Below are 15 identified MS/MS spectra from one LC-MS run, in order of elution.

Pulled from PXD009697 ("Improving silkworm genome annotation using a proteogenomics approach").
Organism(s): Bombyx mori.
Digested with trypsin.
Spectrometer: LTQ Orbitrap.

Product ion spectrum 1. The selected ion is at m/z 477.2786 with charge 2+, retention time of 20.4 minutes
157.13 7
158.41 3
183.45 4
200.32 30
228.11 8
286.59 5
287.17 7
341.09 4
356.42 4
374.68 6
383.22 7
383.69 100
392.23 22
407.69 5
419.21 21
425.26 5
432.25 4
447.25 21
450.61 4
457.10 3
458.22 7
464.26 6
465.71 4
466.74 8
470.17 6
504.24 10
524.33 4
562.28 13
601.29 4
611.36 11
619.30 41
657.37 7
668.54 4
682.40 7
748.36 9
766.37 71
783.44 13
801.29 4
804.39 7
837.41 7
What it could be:
* AVTASVHLR [very likely, 90%]
Cleavages seen: 5 of 8; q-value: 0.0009; Protein: Microvitellogenin-like (A0A8R2DPG3)
Annotation:
m/z 383.22: y7-H2O 2+
m/z 392.23: y7 2+
m/z 425.26: y3
m/z 524.33: y4
m/z 611.36: y5
m/z 682.40: y6
m/z 783.44: y7

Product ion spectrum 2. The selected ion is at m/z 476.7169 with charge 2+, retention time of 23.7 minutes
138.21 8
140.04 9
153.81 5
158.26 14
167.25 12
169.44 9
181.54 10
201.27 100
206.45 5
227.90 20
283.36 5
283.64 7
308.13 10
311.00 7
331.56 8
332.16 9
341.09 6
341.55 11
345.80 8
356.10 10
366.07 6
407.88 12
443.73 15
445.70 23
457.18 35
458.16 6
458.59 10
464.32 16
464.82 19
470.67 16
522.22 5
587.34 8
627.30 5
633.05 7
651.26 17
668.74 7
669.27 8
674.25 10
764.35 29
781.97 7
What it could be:
* TSIEVDC[+58.0055]K [very likely, 90%]
Protein: Cysteine proteinase (A0A8R2C5E0)
Annotation:
m/z 308.13: y2
m/z 522.22: y4
m/z 627.30: b6-H2O
m/z 651.26: y5
m/z 764.35: y6

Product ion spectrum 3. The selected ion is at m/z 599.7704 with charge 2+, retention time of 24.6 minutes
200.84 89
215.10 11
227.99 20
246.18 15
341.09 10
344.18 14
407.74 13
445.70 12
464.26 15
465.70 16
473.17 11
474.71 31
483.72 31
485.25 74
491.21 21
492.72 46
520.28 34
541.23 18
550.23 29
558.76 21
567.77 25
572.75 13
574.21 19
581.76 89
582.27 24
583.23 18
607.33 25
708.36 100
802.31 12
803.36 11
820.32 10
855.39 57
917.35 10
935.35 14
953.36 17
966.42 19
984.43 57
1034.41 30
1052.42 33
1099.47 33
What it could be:
* VDEM[+15.9949]TSC[+58.0055]IVK [very likely, 90%]
Protein: 27 kDa glycoprotein (Q8T113)
Annotation:
m/z 215.10: b2
m/z 246.18: y2
m/z 473.17: b4-H2O
m/z 483.72: y8-H2O 2+
m/z 492.72: y8 2+
m/z 520.28: y4
m/z 541.23: y9-H2O 2+
m/z 550.23: y9 2+
m/z 567.77: precursor-CH4SO 2+
m/z 574.21: b5-H2O
m/z 708.36: y6
m/z 855.39: y7
m/z 935.35: b8-H2O
m/z 953.36: b8
m/z 966.42: y8-H2O
m/z 984.43: y8
m/z 1034.41: b9-H2O
m/z 1052.42: b9
m/z 1099.47: y9

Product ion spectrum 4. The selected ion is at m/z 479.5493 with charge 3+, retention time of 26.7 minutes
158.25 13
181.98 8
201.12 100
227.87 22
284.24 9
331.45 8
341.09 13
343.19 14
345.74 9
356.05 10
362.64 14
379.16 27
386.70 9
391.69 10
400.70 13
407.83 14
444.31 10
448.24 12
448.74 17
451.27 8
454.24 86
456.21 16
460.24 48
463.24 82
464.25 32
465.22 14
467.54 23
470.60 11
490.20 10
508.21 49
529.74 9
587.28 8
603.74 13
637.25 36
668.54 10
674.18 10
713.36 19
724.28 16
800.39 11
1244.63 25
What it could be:
* LVHTDFSEEAC[+58.0055]K [very likely, 90%]
Protein: Bombyrin (Q95P97)
Annotation:
m/z 362.64: y6 2+
m/z 379.16: y3
m/z 391.69: b7-H2O 2+
m/z 400.70: b7 2+
m/z 465.22: b8 2+
m/z 490.20: y4-H2O
m/z 508.21: y4
m/z 529.74: b9 2+
m/z 603.74: y10-H2O 2+
m/z 637.25: y5
m/z 713.36: b6
m/z 724.28: y6
m/z 800.39: b7

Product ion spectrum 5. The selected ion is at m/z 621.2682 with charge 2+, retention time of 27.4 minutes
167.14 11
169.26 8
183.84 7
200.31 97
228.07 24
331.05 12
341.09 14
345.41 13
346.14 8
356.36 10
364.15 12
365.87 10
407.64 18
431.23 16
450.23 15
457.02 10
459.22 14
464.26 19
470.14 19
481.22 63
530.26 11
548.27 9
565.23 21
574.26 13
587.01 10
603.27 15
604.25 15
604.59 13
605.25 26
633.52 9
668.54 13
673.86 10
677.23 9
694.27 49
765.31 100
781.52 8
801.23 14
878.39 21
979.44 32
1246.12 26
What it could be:
* FDTLAEC[+58.0055]EQK [very likely, 90%]
Annotation:
m/z 346.14: b3-H2O
m/z 364.15: b3
m/z 459.22: b4-H2O
m/z 481.22: y8-H2O 2+
m/z 530.26: b5-H2O
m/z 548.27: b5
m/z 565.23: y4
m/z 694.27: y5
m/z 765.31: y6
m/z 878.39: y7
m/z 979.44: y8

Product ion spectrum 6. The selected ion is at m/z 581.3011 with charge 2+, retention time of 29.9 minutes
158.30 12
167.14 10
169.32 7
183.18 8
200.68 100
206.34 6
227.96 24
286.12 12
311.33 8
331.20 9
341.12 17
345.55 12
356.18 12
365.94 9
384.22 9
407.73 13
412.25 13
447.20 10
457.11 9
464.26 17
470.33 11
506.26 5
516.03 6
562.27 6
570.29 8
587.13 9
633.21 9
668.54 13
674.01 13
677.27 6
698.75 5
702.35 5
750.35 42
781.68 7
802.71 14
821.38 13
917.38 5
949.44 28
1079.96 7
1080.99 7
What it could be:
* VLGAAPM(+15.99)PFDK [very likely, 90%]
Cleavages seen: 4 of 10; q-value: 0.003
Annotation:
m/z 412.25: b5
m/z 506.26: y4
m/z 750.35: y6
m/z 821.38: y7
m/z 949.44: y9

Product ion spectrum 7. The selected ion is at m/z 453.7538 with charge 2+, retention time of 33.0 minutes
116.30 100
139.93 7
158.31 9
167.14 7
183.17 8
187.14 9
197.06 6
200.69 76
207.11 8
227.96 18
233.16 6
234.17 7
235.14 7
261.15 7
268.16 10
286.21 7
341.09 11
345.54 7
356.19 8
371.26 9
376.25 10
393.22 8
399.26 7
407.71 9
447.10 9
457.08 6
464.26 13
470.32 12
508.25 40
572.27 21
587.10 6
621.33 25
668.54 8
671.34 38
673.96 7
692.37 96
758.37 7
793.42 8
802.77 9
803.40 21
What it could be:
* LTAIDAFR [near certain, 99%]
Cleavages seen: 5 of 7; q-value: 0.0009; Protein: Vitellogenin domain-containing protein (101743290, A0A8R2M810)
Annotation:
m/z 187.14: a2
m/z 268.16: b3-H2O
m/z 371.26: a4
m/z 393.22: y3
m/z 399.26: b4
m/z 508.25: y4
m/z 621.33: y5
m/z 692.37: y6
m/z 793.42: y7

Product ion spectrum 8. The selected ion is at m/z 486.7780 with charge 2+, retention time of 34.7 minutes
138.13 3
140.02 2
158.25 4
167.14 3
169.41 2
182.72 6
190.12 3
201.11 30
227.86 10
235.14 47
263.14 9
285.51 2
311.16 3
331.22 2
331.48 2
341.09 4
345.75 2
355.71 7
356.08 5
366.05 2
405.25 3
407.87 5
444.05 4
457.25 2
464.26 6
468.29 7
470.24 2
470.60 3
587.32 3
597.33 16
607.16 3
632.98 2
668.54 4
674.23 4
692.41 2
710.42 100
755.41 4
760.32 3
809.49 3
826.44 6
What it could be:
* YVLEHLAK [near certain, 99%]
Cleavages seen: 6 of 7; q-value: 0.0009
Annotation:
m/z 235.14: a2
m/z 263.14: b2
m/z 355.71: y6 2+
m/z 405.25: y7 2+
m/z 468.29: y4
m/z 597.33: y5
m/z 692.41: y6-H2O
m/z 710.42: y6
m/z 755.41: b6
m/z 809.49: y7
m/z 826.44: b7

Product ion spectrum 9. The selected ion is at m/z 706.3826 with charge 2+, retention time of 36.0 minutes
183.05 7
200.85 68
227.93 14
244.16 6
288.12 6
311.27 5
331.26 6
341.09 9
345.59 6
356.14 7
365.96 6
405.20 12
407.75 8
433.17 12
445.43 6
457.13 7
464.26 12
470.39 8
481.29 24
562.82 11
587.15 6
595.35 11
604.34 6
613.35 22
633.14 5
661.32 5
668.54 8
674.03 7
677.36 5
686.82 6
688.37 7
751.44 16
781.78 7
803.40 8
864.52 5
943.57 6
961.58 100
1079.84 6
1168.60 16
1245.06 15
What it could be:
* ADTYPIGVHTLPK [near certain, 99%]
Cleavages seen: 7 of 12; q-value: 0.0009; Protein: Adenosylhomocysteinase (100101173, Q1HPU7)
Annotation:
m/z 244.16: y2
m/z 288.12: b3
m/z 433.17: b4-H2O
m/z 481.29: y9 2+
m/z 562.82: y10 2+
m/z 595.35: y5
m/z 604.34: y11-H2O 2+
m/z 613.35: y11 2+
m/z 661.32: b6
m/z 751.44: y7
m/z 864.52: y8
m/z 943.57: y9-H2O
m/z 961.58: y9
m/z 1168.60: b11

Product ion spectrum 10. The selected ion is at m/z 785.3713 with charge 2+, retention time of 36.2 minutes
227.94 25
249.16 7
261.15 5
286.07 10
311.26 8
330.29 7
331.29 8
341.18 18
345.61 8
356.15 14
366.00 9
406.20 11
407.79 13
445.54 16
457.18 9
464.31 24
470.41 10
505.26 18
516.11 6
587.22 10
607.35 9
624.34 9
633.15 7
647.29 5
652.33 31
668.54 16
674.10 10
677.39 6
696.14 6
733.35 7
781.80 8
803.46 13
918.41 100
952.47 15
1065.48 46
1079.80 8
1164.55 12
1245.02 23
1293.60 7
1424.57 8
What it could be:
* YIEVFPSDSEEVR [very likely, 90%]
Cleavages seen: 4 of 12; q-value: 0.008; Protein: RRM domain-containing protein (A0A8R2LUW9)
Annotation:
m/z 249.16: a2
m/z 406.20: b3
m/z 505.26: b4
m/z 624.34: a5
m/z 647.29: y11 2+
m/z 652.33: b5
m/z 918.41: y8
m/z 1065.48: y9
m/z 1164.55: y10
m/z 1293.60: y11

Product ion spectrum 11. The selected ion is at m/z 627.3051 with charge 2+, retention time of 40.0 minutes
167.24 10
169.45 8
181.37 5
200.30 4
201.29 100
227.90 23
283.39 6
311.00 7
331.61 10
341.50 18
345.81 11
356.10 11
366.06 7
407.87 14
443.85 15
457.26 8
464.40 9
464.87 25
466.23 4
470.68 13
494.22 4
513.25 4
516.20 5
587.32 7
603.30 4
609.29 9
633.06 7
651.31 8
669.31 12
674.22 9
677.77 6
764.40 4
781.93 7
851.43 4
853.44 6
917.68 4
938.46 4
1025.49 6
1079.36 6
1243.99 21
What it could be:
* DLSSSLTC[+58.0055]TLR [very likely, 90%]
Protein: Uncharacterized protein (A0A8R1WJ24)
Annotation:
m/z 513.25: y9 2+
m/z 603.30: b6
m/z 651.31: y5
m/z 764.40: y6
m/z 851.43: y7
m/z 938.46: y8
m/z 1025.49: y9

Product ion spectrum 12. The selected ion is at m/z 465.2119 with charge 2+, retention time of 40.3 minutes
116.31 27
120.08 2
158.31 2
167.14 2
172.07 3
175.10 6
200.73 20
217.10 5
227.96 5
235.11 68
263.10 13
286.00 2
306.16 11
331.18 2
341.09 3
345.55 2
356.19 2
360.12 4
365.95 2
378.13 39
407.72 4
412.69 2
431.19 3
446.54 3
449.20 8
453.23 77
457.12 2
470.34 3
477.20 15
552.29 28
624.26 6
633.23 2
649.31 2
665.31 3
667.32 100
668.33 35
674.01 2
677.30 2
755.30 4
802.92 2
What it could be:
* DFDVFMR [near certain, 98%]
Cleavages seen: 5 of 6; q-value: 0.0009
Annotation:
m/z 120.08: imm F
m/z 235.11: a2
m/z 263.10: b2
m/z 306.16: y2
m/z 360.12: b3-H2O
m/z 378.13: b3
m/z 449.20: a4
m/z 453.23: y3
m/z 477.20: b4
m/z 552.29: y4
m/z 624.26: b5
m/z 649.31: y5-H2O
m/z 667.32: y5
m/z 755.30: b6

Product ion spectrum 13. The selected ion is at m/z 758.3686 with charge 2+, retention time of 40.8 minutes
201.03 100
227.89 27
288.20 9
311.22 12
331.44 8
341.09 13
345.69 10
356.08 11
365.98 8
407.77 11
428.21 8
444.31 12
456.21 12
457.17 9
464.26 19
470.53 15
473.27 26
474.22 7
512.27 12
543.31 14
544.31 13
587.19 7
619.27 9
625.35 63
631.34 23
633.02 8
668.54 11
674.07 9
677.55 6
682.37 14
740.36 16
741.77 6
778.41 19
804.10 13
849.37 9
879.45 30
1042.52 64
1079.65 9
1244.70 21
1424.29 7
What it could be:
* ESSGIYTFSAPTAGK [very likely, 90%]
Cleavages seen: 6 of 14; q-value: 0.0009; Protein: GOLD domain-containing protein (101737070, A0A8R1WLI1)
Annotation:
m/z 456.21: b5-H2O
m/z 473.27: y5
m/z 474.22: b5
m/z 544.31: y6
m/z 619.27: b6-H2O
m/z 631.34: y7
m/z 778.41: y8
m/z 879.45: y9
m/z 1042.52: y10

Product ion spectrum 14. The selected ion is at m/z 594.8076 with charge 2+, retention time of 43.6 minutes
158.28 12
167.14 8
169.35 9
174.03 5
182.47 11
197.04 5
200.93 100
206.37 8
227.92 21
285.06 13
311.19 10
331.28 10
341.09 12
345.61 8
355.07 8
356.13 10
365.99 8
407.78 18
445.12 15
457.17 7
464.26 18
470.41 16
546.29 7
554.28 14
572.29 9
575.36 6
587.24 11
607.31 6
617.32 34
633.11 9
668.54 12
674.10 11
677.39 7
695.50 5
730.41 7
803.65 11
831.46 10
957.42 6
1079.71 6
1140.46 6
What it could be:
* DLETIAEELR [very likely, 90%]
Cleavages seen: 4 of 9; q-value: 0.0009
Annotation:
m/z 546.29: y4
m/z 554.28: b5-H2O
m/z 572.29: b5
m/z 617.32: y5
m/z 730.41: y6
m/z 831.46: y7

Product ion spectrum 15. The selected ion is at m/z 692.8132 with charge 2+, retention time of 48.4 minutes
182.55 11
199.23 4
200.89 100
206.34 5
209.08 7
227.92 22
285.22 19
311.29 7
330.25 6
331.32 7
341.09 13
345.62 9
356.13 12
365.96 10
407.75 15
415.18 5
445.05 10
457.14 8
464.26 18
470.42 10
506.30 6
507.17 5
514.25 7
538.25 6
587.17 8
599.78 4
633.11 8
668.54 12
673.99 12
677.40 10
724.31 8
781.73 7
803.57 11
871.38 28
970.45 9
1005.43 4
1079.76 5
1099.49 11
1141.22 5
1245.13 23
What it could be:
* DAVEVFDADFEK [near certain, 99%]
Cleavages seen: 6 of 11; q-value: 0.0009; Protein: Serpin domain-containing protein (692573, A0A8R2R4K6)
Annotation:
m/z 415.18: b4
m/z 514.25: b5
m/z 538.25: y4
m/z 599.78: y10 2+
m/z 724.31: y6
m/z 871.38: y7
m/z 970.45: y8
m/z 1099.49: y9